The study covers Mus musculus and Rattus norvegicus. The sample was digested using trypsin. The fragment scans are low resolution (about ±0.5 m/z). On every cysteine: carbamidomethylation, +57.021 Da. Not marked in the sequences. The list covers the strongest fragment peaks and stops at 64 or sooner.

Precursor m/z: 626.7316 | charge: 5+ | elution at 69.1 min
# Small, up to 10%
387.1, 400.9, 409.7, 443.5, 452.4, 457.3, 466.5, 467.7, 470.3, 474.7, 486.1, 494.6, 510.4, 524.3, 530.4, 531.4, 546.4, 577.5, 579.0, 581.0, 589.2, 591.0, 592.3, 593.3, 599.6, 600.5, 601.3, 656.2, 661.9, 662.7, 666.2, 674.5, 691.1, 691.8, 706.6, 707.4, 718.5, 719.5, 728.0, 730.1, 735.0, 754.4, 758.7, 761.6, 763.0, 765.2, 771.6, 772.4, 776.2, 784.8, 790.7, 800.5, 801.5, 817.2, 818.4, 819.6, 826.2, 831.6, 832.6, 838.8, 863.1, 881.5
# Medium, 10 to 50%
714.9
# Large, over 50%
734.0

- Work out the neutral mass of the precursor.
  Result 3128.622 Da; calc: (m/z − 1.00728) × 5.

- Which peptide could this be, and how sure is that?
  RITVFGSGIGASCVSLLTLSHHSEGLFQR
Confidence: secure
Close rivals: none

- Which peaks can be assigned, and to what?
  [(734.0, "y20+++"), (714.9, "y19+++"), (771.6, "y21+++"), (818.4, "b8"), (470.3, "b4"), (863.1, "y15++")]

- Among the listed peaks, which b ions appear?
  b4 and b8.

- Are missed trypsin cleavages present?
  1 in total, after R1.